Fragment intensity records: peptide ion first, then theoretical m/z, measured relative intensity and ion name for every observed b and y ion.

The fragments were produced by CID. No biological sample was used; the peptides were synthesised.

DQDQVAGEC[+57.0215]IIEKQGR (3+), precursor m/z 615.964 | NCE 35
175.12: 1 = y1
232.14: 1 = y2
244.09: 9 = b2
309.17: 1 = y5^2
359.12: 4 = b3
360.20: 1 = y3
365.71: 1 = y6^2
487.18: 5 = b4
488.29: 3 = y4
502.27: 4 = y8^2
566.79: 2 = y9^2
586.25: 12 = b5
595.30: 32 = y10^2
630.82: 77 = y11^2
657.28: 4 = b6
680.36: 34 = y12^2
714.31: 1 = b7
730.42: 1 = y6
744.39: 22 = y13^2
801.90: 100 = y14^2
807.88: 1 = b14^2
836.39: 2 = b15^2
843.35: 1 = b8
843.50: 1 = y7
1003.38: 1 = b9
1003.54: 1 = y8
1116.46: 1 = b10
1132.58: 1 = y9
1189.60: 1 = y10
1358.59: 1 = b12
1359.70: 1 = y12

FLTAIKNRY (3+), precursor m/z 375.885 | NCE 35
182.08: 1 = y1
226.62: 1 = y3^2
261.16: 11 = b2
290.66: 1 = y4^2
338.18: 1 = y2
347.21: 3 = y5^2
362.21: 1 = b3
382.72: 3 = y6^2
433.24: 100 = b4
433.25: 100 = y7^2
452.23: 4 = y3
472.79: 1 = b8^2
489.79: 45 = y8^2
546.33: 1 = b5
580.32: 2 = y4
674.42: 1 = b6
693.40: 1 = y5
764.44: 1 = y6
865.49: 1 = y7

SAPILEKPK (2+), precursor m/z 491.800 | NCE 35
147.11: 1 = y1
159.08: 1 = b2
244.17: 2 = y2
251.16: 1 = y4^2
256.13: 1 = b3
307.70: 1 = y5^2
364.24: 1 = y6^2
369.21: 1 = b4
370.22: 1 = b7^2
372.26: 4 = y3
412.77: 100 = y7^2
448.28: 2 = y8^2
482.30: 7 = b5
501.30: 4 = y4
611.34: 2 = b6
614.39: 15 = y5
727.47: 3 = y6
739.43: 1 = b7
824.52: 8 = y7
836.49: 1 = b8
895.56: 1 = y8

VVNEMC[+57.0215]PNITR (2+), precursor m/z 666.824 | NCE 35
199.14: 2 = b2
276.17: 17 = y2
313.19: 6 = b3
389.25: 3 = y3
442.23: 14 = b4
446.21: 1 = y7^2
503.29: 2 = y4
510.73: 1 = y8^2
567.76: 75 = y9^2
573.27: 30 = b5
600.35: 93 = y5
617.29: 12 = y10^2
733.30: 36 = b6
760.38: 100 = y6
830.35: 1 = b7
891.42: 57 = y7
944.40: 2 = b8
1020.46: 15 = y8
1057.48: 21 = b9
1134.50: 29 = y9
1158.53: 6 = b10
1233.57: 1 = y10

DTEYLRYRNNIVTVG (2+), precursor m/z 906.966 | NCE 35
276.16: 1 = y3
346.12: 1 = b3
375.22: 1 = y4
471.22: 1 = b7^2
488.31: 1 = y5
509.19: 1 = b4
518.28: 1 = y9^2
549.27: 1 = b8^2
596.33: 2 = y10^2
602.35: 1 = y6
606.29: 3 = b9^2
622.27: 1 = b5
652.88: 1 = y11^2
663.32: 4 = b10^2
716.39: 1 = y7
719.86: 2 = b11^2
734.41: 20 = y12^2
769.39: 4 = b12^2
778.37: 3 = b6
798.93: 5 = y13^2
819.92: 5 = b13^2
849.45: 100 = y14^2
869.45: 6 = b14^2
872.49: 1 = y8
941.44: 1 = b7
1035.56: 3 = y9
1097.54: 1 = b8
1191.66: 1 = y10
1211.58: 1 = b9
1304.74: 1 = y11
1325.62: 1 = b10
1438.71: 1 = b11
1467.81: 1 = y12
1596.85: 1 = y13
1697.90: 1 = y14

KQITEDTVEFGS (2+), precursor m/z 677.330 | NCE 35
257.16: 1 = b2
310.14: 19 = y3
358.18: 1 = b6^2
370.24: 11 = b3
439.18: 23 = y4
458.24: 2 = b8^2
471.29: 7 = b4
522.76: 10 = b9^2
538.25: 5 = y5
596.30: 58 = b10^2
600.34: 14 = b5
624.81: 67 = b11^2
639.30: 9 = y6
715.36: 8 = b6
754.33: 9 = y7
816.41: 9 = b7
883.37: 5 = y8
915.48: 56 = b8
984.42: 14 = y9
1044.52: 100 = b9
1097.50: 3 = y10
1191.59: 20 = b10
1225.56: 1 = y11
1248.61: 1 = b11

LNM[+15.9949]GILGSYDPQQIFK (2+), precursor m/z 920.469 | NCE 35
294.18: 7 = y2
375.17: 2 = b3
407.27: 6 = y3
432.19: 6 = b4
535.32: 3 = y4
545.28: 15 = b5
648.34: 1 = y11^2
658.36: 17 = b6
663.38: 1 = y5
715.38: 5 = b7
733.39: 1 = y13^2
760.44: 76 = y6
802.41: 5 = b8
806.91: 16 = y14^2
863.93: 1 = y15^2
875.46: 35 = y7
965.48: 8 = b9
1038.53: 26 = y8
1080.50: 45 = b10
1125.56: 27 = y9
1177.56: 1 = b11
1182.58: 100 = y10
1295.66: 77 = y11
1305.61: 4 = b12
1408.75: 3 = y12
1433.67: 5 = b13
1465.77: 10 = y13
1546.76: 15 = b14
1612.80: 1 = y14
1693.83: 5 = b15

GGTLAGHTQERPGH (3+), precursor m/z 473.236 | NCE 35
156.08: 1 = y1
213.10: 1 = y2
216.10: 5 = b3
233.63: 1 = y4^2
298.15: 1 = y5^2
310.15: 2 = y3
329.18: 2 = b4
362.18: 1 = y6^2
400.22: 3 = b5
412.70: 5 = y7^2
457.24: 1 = b6
466.25: 1 = y4
476.73: 1 = b10^2
481.23: 5 = y8^2
509.74: 42 = y9^2
545.26: 100 = y10^2
554.78: 1 = b11^2
594.30: 1 = b7
595.29: 2 = y5
601.80: 29 = y11^2
631.82: 6 = b13^2
652.33: 6 = y12^2
680.84: 1 = y13^2
695.35: 1 = b8
723.35: 1 = y6
823.41: 1 = b9
824.40: 2 = y7
952.45: 1 = b10
1018.48: 1 = y9

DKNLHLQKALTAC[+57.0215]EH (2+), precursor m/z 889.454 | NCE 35
285.12: 4 = y2
358.17: 2 = b3
401.18: 1 = y7^2
425.23: 1 = b7^2
445.15: 12 = y3
465.23: 1 = y8^2
471.26: 5 = b4
489.28: 1 = b8^2
516.19: 15 = y4
529.26: 1 = y9^2
581.34: 2 = b10^2
585.80: 1 = y10^2
608.32: 19 = b5
617.23: 27 = y5
654.33: 6 = y11^2
667.38: 5 = b12^2
710.87: 5 = y12^2
721.40: 29 = b6
730.32: 16 = y6
747.40: 3 = b13^2
767.89: 32 = y13^2
801.36: 33 = y7
811.92: 61 = b14^2
831.94: 100 = y14^2
849.46: 27 = b7
929.45: 23 = y8
977.55: 19 = b8
1048.59: 13 = b9
1057.51: 14 = y9
1161.67: 32 = b10
1170.59: 27 = y10
1262.72: 12 = b11
1307.65: 24 = y11
1333.76: 23 = b12
1420.74: 5 = y12
1493.79: 7 = b13
1534.78: 1 = y13
1622.83: 19 = b14

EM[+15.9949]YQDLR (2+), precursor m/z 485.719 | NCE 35
175.12: 29 = y1
266.15: 1 = y4^2
277.09: 6 = b2
288.20: 79 = y2
347.68: 12 = y5^2
403.23: 100 = y3
421.20: 3 = y6^2
440.15: 8 = b3
531.29: 38 = y4
568.21: 2 = b4
683.23: 30 = b5
694.35: 71 = y5
796.32: 3 = b6
841.39: 1 = y6

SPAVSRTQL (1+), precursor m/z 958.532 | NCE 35
355.20: 24 = b4
361.21: 8 = y3
442.23: 16 = b5
517.31: 15 = y4
598.33: 100 = b6
604.34: 28 = y5
699.38: 45 = b7
703.41: 20 = y6
774.45: 68 = y7
827.44: 94 = b8
871.50: 16 = y8